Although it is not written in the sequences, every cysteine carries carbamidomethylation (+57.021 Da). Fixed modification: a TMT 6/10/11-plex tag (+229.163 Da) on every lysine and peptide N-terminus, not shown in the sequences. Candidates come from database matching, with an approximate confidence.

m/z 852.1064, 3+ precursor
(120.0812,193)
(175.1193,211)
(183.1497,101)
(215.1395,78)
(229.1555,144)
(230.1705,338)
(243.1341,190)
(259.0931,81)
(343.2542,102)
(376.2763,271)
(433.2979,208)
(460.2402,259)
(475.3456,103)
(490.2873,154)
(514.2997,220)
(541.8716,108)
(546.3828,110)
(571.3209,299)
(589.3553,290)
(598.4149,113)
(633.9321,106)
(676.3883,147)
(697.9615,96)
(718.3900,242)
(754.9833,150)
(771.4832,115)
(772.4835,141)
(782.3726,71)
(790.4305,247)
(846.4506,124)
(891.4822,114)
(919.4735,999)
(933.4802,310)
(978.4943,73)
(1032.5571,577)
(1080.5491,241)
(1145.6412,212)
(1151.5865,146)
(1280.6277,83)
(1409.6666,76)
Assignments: 120.0812 -> imm. F | 175.1193 -> y1 | 215.1395 -> int. EL-CO | 230.1705 -> cleaved tag | 243.1341 -> int. EL | 259.0931 -> int. EE | 490.2873 -> b2 | 514.2997 -> y4 | 571.3209 -> y5 | 589.3553 -> b3 | 676.3883 -> b4 | 718.3900 -> y6 | 790.4305 -> b5 | 846.4506 -> y7 | 891.4822 -> a6 | 919.4735 -> b6 | 933.4802 -> y8 | 1032.5571 -> b7 | 1080.5491 -> y9 | 1145.6412 -> b8 | 1151.5865 -> y10 | 1280.6277 -> y11 | 1409.6666 -> y12
Putative IDs: {"PYVSNELLEEAFSQFGPIER": "99%"}
Mods: only the fixed ones | Chemical formula: C114[13C]4H177N26[15N]O36 | Calculated mass: 2553.2954 Da | Mass error: +0.8 ppm | Bonds covered: 16 of 19 | Measured neutral mass: 2553.297 Da | Residues whose order the peaks leave open: P1-Y2, P17-E19

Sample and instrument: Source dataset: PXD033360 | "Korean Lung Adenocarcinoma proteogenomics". Organism(s): Homo sapiens. Sample details: material: lung tissue; clinical group: never-smoker lung adenocarcinoma without EGFR or ALK alteration; extract: tryptic peptides, high-pH reversed-phase fraction, global proteome; fraction: 22. Proteolysis: trypsin. Spectra were recorded on Q Exactive using HCD fragmentation.